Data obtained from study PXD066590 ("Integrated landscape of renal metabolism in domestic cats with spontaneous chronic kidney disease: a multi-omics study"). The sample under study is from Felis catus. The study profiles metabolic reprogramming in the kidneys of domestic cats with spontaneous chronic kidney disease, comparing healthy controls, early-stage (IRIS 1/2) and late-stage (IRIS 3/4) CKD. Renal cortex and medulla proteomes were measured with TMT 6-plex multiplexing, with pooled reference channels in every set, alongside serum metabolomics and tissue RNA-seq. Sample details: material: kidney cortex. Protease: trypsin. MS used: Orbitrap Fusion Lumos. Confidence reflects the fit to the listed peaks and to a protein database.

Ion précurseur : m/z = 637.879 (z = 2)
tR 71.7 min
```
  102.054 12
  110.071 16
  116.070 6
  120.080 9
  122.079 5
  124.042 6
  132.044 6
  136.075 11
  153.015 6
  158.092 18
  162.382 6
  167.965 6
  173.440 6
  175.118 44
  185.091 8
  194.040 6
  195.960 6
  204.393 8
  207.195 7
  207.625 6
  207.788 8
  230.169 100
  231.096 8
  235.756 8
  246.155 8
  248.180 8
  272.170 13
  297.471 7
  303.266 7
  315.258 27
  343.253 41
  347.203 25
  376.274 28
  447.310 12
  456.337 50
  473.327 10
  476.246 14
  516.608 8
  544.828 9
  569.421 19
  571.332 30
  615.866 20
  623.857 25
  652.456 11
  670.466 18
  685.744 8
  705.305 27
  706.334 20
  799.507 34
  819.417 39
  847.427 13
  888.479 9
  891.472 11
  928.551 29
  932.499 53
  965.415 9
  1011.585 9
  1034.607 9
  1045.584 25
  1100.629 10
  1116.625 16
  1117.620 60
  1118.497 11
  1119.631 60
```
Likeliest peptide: (tmt)-LIITEETAR (99%)
Mods: a TMT 6/10/11-plex tag on the N-terminus
Chemical formula: C53[13C]4H100N13[15N]O18
Theoretical neutral mass: 1273.7445 Da
Bonds covered: 8 of 8
Source protein: Phenylalanine--tRNA ligase beta subunit (FARSB, A0ABI7ZA70)
Residues: 108-116
Organism: Felis catus
Measured neutral mass: 1273.743 Da
Fragment assignments: intact tag at 230.17, y8 at 932.50, b2 at 456.34, y1 at 175.12, b1 at 343.25, y7 at 819.42, b5 at 799.51, b6 at 928.55, a1 at 315.26, y3 at 347.20, y6 at 706.33, b3 at 569.42, b4 at 670.47, y1-NH3 at 158.09, y4 at 476.25, Imm-E at 102.05, b4-H2O at 652.46, b8 at 1100.63, b7-H2O at 1011.59, TE internal at 231.10, y2 at 246.16